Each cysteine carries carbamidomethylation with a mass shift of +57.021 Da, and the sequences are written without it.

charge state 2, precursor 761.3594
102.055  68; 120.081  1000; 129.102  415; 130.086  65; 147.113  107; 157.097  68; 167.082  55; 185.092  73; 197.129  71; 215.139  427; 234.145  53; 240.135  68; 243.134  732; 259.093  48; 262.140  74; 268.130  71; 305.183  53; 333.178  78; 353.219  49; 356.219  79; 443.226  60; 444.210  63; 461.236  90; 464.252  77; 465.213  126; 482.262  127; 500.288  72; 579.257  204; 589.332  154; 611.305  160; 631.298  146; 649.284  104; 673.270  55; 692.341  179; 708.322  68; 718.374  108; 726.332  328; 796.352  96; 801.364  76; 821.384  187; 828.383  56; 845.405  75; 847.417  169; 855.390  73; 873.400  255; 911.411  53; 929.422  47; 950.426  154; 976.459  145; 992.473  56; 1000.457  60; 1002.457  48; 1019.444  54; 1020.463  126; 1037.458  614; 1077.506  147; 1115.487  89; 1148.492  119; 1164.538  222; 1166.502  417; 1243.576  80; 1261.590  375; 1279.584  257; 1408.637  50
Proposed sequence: LEIESEELNCASK
Match probability: 99%
Runners-up: nothing close
Modified residues: only the fixed ones; Mass error: +0.9 ppm; Order not shown by the fragments: none
Interpreted peaks:
m/z 147.113: y1
m/z 234.145: y2
m/z 305.183: y3
m/z 465.213: y4
m/z 579.257: y5
m/z 692.341: y6
m/z 821.384: y7
m/z 950.426: y8
m/z 1037.458: y9
m/z 1166.502: y10
m/z 1279.584: y11
m/z 1408.637: y12
m/z 243.134: b2
m/z 356.219: b3
m/z 129.102: y1-H2O
m/z 130.086: y1-NH3
m/z 1019.444: y9-H2O
m/z 1148.492: y10-H2O
m/z 631.298: y11-H2O^2
m/z 215.139: a2
m/z 259.093: int EE
m/z 102.055: immonium E

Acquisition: The biological source of the sample is Borreliella burgdorferi.